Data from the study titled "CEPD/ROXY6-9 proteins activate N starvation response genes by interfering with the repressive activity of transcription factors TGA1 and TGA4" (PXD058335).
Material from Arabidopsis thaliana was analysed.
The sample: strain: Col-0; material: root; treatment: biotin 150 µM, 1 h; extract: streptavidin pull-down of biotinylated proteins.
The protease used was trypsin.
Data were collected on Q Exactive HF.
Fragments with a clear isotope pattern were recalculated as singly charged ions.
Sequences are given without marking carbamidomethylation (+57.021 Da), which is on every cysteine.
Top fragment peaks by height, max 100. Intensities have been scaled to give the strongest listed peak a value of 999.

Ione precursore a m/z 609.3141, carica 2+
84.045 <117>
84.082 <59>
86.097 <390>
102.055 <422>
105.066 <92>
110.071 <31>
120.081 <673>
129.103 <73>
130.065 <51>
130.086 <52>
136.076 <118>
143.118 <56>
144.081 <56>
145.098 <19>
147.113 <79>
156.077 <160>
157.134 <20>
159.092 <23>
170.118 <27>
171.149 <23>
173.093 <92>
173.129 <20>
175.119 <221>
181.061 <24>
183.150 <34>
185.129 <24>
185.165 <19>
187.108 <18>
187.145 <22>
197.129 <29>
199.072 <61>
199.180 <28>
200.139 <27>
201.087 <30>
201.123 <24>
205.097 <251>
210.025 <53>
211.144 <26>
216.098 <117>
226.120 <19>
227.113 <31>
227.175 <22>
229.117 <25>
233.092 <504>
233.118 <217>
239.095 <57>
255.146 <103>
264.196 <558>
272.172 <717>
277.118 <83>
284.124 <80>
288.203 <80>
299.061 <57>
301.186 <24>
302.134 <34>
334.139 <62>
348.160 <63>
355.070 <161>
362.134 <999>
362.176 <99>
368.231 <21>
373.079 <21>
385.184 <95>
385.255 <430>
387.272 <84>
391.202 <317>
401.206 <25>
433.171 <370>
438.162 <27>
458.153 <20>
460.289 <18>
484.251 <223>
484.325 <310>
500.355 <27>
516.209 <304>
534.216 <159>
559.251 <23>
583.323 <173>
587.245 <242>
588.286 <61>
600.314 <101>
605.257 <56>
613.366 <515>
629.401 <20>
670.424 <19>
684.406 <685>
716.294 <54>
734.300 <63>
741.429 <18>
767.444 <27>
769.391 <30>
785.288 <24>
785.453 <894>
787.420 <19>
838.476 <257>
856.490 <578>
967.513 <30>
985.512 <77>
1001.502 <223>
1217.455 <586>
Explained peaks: 175.119 [y1]; 272.172 [y2]; 385.255 [y3]; 484.325 [y4]; 613.366 [y5]; 684.406 [y6]; 785.453 [y7]; 856.490 [y8]; 233.092 [b2]; 362.134 [b3]; 433.171 [b4]; 534.216 [b5]; 605.257 [b6]; 734.300 [b7]; 255.146 [y2-NH3]; 368.231 [y3-NH3]; 767.444 [y7-H2O]; 838.476 [y8-H2O]; 967.513 [y9-H2O]; 516.209 [b5-H2O]; 587.245 [b6-H2O]; 716.294 [b7-H2O]; 205.097 [a2]; 334.139 [a3]; 145.098 [AT-CO internal]; 173.093 [AT internal]; 183.150 [LP-CO internal]; 201.087 [EA internal]; 201.123 [EV-CO internal]; 211.144 [LP internal]; 229.117 [EV internal]; 277.118 [FE internal]; 284.124 [EAT-H2O internal]; 302.134 [EAT internal]; 401.206 [TAEV internal]; 84.045 [imm E-H2O]; 86.097 [imm L/I]; 102.055 [imm E]; 120.081 [imm F]
Proposed sequence: (+27.99)-GFEATAEVLPR, 0.90
Modified residues: formylation on the N-terminus
Precursor error: +4.0 ppm
Bonds covered: 9 of 10